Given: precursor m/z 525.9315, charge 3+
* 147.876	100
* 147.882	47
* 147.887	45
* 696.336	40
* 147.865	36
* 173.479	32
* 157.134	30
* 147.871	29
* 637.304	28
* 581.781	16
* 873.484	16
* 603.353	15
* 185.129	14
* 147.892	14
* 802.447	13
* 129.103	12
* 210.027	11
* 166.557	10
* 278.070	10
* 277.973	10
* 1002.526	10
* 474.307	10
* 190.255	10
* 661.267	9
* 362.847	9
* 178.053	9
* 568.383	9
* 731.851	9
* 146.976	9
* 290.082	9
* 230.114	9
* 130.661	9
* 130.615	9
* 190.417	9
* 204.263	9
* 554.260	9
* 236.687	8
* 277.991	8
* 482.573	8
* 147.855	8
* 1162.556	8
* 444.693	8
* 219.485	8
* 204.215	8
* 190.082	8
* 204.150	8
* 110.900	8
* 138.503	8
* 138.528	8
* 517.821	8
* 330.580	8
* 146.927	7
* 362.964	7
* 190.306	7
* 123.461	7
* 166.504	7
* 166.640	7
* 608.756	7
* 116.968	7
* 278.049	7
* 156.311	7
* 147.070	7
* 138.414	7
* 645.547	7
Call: LATQC(cam)EAAQEAQKK (confidence 99%)
Mods: carbamidomethylation on C5
Elemental formula: C64H110N20O24S
Explained intensity: 25%
Organism: Nitratidesulfovibrio vulgaris
Observed mass: 1574.773 Da
Stretches of unproven order: T3-Q4, A8-Q9, A11-K14
Peak annotations:
m/z 696.336: y12^2
m/z 157.134: a2
m/z 637.304: y11-17^2
m/z 581.781: y10^2
m/z 873.484: y8
m/z 603.353: y5
m/z 185.129: b2
m/z 802.447: y7
m/z 129.103: y1-18
m/z 1002.526: y9
m/z 474.307: y4
m/z 731.851: y13^2
m/z 1162.556: y10

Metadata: Derived from Nitratidesulfovibrio vulgaris str. Hildenborough. Cell pellets freeze-thaw lysed, deoxycholate, DTT/IAA, in-solution trypsin digestion, BSA spike, C18 ziptip desalting; nanoLC C18 120-min gradient, Orbitrap Fusion positive mode, CID MS2 in ion trap, label-free. Recorded for this sample: strain: Hildenborough DSM 644; material: whole cell pellet; treatment: no sulfamethoxazole; dose: 0 µM; medium: hydrogen, acetate, sulfate; time: day 31, late stationary phase; extract: tryptic digest of crude extract. enzyme=trypsin. Which instrument and fragmentation? Orbitrap Fusion and HCD.